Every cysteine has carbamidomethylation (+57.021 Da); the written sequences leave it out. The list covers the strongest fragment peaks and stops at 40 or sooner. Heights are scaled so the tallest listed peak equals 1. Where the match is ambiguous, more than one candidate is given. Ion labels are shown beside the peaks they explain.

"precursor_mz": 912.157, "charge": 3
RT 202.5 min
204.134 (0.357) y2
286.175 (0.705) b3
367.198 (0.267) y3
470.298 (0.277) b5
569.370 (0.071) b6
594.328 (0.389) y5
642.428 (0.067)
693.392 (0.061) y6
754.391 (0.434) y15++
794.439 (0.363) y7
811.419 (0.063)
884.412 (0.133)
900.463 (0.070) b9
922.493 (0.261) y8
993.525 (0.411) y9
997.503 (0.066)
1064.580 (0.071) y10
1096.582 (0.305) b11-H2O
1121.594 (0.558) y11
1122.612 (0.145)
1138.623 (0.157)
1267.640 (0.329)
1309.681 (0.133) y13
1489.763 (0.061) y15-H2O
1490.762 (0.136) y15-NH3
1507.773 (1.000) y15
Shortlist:
- TALLAVDDTITLPTSTGAAQTVNLYGK - 0.99
Formula: C120H200N30O42; Cleavages seen: 15 of 26; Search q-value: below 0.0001; Observed mass: 2733.449 Da; Stretches of unproven order: T1-L3, L4-A5, D7-T9, I10-L12, P13-T14, S15-T16, N23-L24, G26-K27

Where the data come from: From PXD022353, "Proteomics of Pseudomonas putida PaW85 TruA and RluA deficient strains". The sample material stems from Pseudomonas putida KT2440. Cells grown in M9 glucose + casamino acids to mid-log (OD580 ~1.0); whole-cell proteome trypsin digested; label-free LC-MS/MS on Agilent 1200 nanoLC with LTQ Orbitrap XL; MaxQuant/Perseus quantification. Conditions of this sample: strain: PaW85 (KT2440 isogenic); material: whole cells; genotype: rluA deletion; medium: M9 glucose + casamino acids; time: mid-log phase. Protein digestion was performed with trypsin. MS instrument: LTQ Orbitrap XL.